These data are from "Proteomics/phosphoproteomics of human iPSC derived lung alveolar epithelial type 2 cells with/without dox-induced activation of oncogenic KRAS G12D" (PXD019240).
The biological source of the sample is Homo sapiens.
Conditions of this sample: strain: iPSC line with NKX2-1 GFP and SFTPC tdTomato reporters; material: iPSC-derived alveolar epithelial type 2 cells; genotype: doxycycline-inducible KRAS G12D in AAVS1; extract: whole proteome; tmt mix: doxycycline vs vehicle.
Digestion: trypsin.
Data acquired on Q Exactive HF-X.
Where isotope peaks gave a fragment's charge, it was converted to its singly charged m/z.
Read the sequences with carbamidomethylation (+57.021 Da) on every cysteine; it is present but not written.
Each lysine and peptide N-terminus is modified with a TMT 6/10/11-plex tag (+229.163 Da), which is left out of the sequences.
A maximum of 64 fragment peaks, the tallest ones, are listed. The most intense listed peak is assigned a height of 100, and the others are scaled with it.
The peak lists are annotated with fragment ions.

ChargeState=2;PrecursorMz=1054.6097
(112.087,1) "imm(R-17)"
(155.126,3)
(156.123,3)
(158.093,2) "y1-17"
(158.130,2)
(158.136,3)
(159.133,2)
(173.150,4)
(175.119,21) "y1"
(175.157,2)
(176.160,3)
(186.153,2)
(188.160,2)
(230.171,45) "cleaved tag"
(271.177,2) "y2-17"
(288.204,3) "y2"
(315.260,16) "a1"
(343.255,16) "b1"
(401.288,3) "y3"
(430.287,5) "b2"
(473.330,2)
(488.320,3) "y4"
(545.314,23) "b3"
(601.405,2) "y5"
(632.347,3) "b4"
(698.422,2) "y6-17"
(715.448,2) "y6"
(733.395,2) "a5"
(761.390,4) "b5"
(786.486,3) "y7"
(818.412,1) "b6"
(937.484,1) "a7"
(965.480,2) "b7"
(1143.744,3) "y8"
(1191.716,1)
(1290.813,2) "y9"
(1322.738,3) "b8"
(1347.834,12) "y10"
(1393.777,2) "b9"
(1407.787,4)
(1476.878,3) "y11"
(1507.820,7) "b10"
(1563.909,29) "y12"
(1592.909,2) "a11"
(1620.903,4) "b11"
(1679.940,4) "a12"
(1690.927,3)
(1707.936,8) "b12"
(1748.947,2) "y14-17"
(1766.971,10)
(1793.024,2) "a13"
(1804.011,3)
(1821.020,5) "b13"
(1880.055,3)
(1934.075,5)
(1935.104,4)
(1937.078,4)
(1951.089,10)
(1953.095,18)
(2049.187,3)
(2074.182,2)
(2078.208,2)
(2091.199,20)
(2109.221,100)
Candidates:
1. ISDSEGFKANLSLLR [99%]
Formula: C88[13C]8H160N22[15N]2O28
Theoretical neutral mass: 2107.2043 Da
Precursor mass error: +0.3 ppm
Bonds covered: 14 of 14
From protein: Splicing factor, proline- and glutamine-rich (SFPQ, P23246)
Residues: 272-286
Measured neutral mass: 2107.205 Da